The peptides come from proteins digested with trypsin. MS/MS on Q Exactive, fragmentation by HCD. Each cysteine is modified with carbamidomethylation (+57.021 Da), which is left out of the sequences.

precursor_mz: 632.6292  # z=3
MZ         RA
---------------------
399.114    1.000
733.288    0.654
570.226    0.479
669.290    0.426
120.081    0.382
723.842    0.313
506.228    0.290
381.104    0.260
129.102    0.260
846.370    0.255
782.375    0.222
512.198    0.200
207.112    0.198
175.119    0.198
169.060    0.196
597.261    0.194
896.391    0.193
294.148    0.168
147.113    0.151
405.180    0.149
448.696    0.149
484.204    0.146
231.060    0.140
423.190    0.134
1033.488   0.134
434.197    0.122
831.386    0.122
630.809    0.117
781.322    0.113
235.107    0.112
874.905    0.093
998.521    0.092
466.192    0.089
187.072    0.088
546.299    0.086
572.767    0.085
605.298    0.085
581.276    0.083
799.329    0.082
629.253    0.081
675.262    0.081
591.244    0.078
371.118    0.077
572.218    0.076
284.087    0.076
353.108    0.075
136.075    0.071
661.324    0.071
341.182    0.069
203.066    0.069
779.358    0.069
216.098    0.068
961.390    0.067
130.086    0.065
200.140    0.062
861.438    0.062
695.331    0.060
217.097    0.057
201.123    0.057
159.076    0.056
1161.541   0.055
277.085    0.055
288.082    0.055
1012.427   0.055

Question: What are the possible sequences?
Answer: FSSQGEVQGDTVDKQDR
Confidence: 0.99
Lower-ranked matches: -

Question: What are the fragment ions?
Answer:
y1	175.119
y4	546.299
y5	661.324
y7	861.438
y9	1033.488
y10	1161.541
y10(2+)	581.276
y11(2+)	630.809
y12(2+)	695.331
y13(2+)	723.842
y15(2+)	831.386
y16(2+)	874.905
b2	235.107
y10-17(2+)	572.767
y14-17(2+)	779.358
b2-18	217.097
a2	207.112
F immonium	120.081

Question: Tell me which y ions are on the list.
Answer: y1, y4, y5, y7, y9, y10, y11, y12, y13, y15 and y16.

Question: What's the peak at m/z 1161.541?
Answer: The ion y10 accounts for m/z 1161.541: the last 10 residues (QGDTVDKQDR), charge 1+.

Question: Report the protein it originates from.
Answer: Rho-N domain-containing protein 1, chloroplastic (RHON1, Q94K75), residues 193 to 209; it is shared, with other genes numbering 3.